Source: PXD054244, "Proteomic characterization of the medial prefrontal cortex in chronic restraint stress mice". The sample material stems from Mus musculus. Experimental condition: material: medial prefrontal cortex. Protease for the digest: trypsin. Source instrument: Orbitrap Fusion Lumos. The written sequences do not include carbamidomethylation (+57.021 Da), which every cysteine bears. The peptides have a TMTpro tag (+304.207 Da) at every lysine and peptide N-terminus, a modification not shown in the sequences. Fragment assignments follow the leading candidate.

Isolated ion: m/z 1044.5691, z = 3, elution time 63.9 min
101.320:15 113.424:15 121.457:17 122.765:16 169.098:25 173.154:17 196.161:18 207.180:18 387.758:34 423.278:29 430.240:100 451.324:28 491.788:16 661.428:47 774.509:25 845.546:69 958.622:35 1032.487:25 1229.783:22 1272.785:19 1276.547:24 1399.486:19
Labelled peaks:
m/z 430.240: y4
m/z 1032.487: y10
m/z 1276.547: y12 +DE
m/z 661.428: b4
m/z 774.509: b5 +L
m/z 845.546: b6 +A
m/z 958.622: b7 +L
m/z 169.098: int PA
Proposed sequence: LATALALVGDPAVVFLDEPTTGMDPSAR (fairly high)
Modifications: only the fixed ones | Formula: C133[13C]7H228N32[15N]2O44S | Monoisotopic mass: 3130.6545 Da | Precursor mass error: +9.9 ppm | Bonds covered: 7 of 27 | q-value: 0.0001 | Protein match: ATP-binding cassette sub-family A member 7 (Abca7, Q91V24) | Location: 1948-1975 | Protein's organism: Mus musculus | Precursor neutral mass: 3130.685 Da